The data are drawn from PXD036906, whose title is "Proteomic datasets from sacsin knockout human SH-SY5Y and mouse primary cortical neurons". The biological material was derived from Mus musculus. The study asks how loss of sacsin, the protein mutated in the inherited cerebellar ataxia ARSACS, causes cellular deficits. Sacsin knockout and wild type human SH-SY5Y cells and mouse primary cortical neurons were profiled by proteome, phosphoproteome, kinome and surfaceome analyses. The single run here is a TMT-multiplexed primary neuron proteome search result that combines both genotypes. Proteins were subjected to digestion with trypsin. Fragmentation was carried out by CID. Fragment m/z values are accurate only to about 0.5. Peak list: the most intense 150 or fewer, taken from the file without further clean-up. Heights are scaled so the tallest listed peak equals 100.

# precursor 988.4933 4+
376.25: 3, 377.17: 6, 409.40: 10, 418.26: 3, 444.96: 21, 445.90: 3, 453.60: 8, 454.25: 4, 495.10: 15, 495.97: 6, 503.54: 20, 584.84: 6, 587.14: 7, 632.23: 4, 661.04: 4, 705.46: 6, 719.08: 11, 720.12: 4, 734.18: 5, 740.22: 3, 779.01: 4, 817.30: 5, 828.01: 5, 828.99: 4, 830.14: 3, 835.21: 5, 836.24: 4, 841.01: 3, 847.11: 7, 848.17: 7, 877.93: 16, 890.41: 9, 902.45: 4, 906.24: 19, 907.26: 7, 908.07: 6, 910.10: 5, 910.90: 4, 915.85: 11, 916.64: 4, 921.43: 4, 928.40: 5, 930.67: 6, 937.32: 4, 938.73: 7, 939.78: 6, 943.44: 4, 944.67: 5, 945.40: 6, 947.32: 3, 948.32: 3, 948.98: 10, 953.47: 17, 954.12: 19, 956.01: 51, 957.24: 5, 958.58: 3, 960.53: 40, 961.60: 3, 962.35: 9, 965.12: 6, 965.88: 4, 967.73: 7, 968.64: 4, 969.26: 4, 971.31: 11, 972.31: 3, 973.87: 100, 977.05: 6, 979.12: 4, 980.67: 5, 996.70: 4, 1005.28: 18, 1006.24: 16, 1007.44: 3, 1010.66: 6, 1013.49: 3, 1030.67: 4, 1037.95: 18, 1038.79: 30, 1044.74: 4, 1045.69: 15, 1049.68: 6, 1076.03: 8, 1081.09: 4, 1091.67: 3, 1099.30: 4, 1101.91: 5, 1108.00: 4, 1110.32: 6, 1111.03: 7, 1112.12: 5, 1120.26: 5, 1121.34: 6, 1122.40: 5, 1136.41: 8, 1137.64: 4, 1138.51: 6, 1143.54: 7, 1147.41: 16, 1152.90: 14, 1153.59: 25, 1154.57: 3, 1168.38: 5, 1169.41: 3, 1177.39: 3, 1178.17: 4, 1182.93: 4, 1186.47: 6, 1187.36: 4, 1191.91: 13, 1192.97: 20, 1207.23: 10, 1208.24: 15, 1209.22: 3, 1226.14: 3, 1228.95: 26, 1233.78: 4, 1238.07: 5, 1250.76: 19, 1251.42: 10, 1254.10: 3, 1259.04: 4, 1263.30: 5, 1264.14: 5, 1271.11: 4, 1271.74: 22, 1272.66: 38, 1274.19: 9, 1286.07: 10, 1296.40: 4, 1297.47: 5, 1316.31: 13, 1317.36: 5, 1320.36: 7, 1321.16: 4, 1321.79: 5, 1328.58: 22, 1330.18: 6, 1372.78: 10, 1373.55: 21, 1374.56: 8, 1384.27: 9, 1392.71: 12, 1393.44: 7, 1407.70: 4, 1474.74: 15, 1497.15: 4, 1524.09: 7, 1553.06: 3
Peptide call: [TMT6plex]-FPLFTAVYQIC[Carbamidomethyl]YEGRPVTQMLSC[Carbamidomethyl]LQSHPEHI (confidence 0.99)
Modified residues: a TMT 6/10/11-plex tag on the N-terminus, carbamidomethylation on C11 and carbamidomethylation on C23
Monoisotopic mass: 3949.9520 Da
Explained intensity: 24%
Backbone bonds with an ion: 19 of 30
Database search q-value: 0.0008
Protein's organism: Mus musculus
Fragment ions: 377.17 b1, 495.10 y4, 495.97 y4 isotope, 587.14 b3, 632.23 y5, 719.08 y6, 720.12 y6 isotope, 734.18 b4, 890.41 y15++, 906.24 b6, 907.26 b6 isotope, 960.53 y8, 961.60 y8 isotope, 1005.28 b7, 1037.95 b15++, 1045.69 y18++, 1120.26 y9, 1152.90 b27+++, 1191.91 y20++, 1207.23 y10, 1250.76 b19++, 1271.74 y21++, 1316.31 b20++, 1320.36 y11, 1328.58 y22++, 1372.78 b21++